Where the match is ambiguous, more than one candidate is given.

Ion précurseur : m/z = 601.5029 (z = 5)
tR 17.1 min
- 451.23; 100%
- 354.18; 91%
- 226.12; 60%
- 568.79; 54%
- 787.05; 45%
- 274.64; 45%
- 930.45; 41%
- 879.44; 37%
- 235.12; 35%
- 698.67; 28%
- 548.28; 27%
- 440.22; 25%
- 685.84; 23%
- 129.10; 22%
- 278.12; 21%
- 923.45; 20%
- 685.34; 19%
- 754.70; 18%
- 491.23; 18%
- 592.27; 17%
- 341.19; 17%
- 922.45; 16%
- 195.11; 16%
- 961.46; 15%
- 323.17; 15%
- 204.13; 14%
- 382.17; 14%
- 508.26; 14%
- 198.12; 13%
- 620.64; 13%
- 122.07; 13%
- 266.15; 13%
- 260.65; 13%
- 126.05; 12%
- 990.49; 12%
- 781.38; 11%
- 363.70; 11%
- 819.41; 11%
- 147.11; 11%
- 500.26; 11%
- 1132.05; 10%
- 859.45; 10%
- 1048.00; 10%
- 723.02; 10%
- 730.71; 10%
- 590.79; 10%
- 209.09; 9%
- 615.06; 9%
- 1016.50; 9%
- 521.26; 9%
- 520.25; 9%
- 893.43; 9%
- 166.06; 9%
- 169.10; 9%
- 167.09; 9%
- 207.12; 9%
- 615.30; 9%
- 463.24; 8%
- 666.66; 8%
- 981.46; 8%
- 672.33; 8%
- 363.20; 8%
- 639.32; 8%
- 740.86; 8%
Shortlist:
1. PQQPPPPPAPHPQQHPQQHPQNQAHGK (prob. 0.99)
Modified residues: none
Monoisotopic mass: 3002.4761 Da
Share of listed intensity explained: 60%
Bonds covered: 14 of 26
From protein: Cytoskeleton-associated protein 4 (CKAP4, Q07065)
Protein's organism: Homo sapiens
Precursor neutral mass: 3002.478 Da
Residues the ladder does not order: P1-Q2, P8-A9, P10-H11, P12-H15, P16-Q18, P20-A24
Peak identities: 147.11 [y1], 204.13 [y2], 341.19 [y3], 879.44 [y8], 440.22 [y8^2], 1016.50 [y9], 685.34 [y12^2], 620.64 [y16^3], 698.67 [y18^3], 754.70 [y20^3], 787.05 [y21^3], 819.41 [y22^3], 226.12 [b2], 354.18 [b3], 451.23 [b4], 548.28 [b5], 129.10 [y1-H2O], 209.09 [b2-NH3], 740.86 [b14-NH3^2], 198.12 [a2], 169.10 [internal-PA], 195.11 [internal-PP], 207.12 [internal-PH-CO], 235.12 [internal-PH], 266.15 [internal-PPA], 323.17 [internal-QPP], 363.20 [internal-PPPA], 491.23 [internal-HPQQ], 500.26 [internal-PPAPH], 685.84 [y12^2 isotope]

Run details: The analysed material came from Homo sapiens. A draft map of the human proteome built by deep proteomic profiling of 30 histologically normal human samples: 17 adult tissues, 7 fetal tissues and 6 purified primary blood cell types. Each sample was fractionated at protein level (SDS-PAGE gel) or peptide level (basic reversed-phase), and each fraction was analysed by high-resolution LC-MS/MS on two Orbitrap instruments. Sample conditions: clinical group: histologically normal; time: fetal; material: testis; extract: basic reversed-phase peptide fractionation; method: basic reversed-phase fractionation, LTQ Orbitrap Elite; fraction: 28. The spectra were recorded with HCD fragmentation.